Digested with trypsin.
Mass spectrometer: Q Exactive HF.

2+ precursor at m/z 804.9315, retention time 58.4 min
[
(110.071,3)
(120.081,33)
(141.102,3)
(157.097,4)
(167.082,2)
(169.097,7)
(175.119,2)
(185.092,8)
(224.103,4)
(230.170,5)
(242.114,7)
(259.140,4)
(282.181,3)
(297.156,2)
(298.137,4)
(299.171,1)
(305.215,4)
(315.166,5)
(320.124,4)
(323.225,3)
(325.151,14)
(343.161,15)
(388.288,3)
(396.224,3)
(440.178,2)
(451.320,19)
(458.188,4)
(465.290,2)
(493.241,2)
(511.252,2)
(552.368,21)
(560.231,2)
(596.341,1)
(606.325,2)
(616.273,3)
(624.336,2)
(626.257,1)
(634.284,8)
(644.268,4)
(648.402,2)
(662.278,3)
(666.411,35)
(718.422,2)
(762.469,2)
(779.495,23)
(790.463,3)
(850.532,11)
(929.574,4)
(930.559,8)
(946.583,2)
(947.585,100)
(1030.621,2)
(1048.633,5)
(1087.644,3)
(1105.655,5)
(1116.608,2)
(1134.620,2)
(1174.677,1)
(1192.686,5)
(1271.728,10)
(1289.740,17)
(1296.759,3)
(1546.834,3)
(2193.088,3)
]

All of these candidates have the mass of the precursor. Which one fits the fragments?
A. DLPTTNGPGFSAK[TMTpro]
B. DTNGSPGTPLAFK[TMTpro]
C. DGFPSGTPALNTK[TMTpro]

The answer is C, DGFPSGTPALNTK[TMTpro].

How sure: near certain
Explained peaks: 947.585 y6; 666.411 y3; 120.081 immonium F; 779.495 y4; 552.368 y2; 451.320 y1; 1289.740 y10; 343.161 internal PSGT; 850.532 y5; 1271.728 y10-H2O; 930.559 y6-NH3; 634.284 a7; 185.092 internal PS; 169.097 internal PA; 242.114 internal PSG; 1048.633 y7; 1105.655 y8; 1192.686 y9; 320.124 b3; 224.103 internal PSG-H2O; 929.574 y6-H2O; 157.097 internal PS-CO; 644.268 b7-H2O; 305.215 whole tag; 141.102 internal PA-CO; 282.181 internal PAL; 1087.644 y8-H2O; 396.224 internal PALN; 662.278 b7; 648.402 y3-H2O; 167.082 internal PS-H2O; 511.252 internal PSGTPA; 762.469 y4-NH3; 465.290 y6-H2O(2+); 1030.621 y7-H2O; 299.171 internal ALN; 1174.677 y9-H2O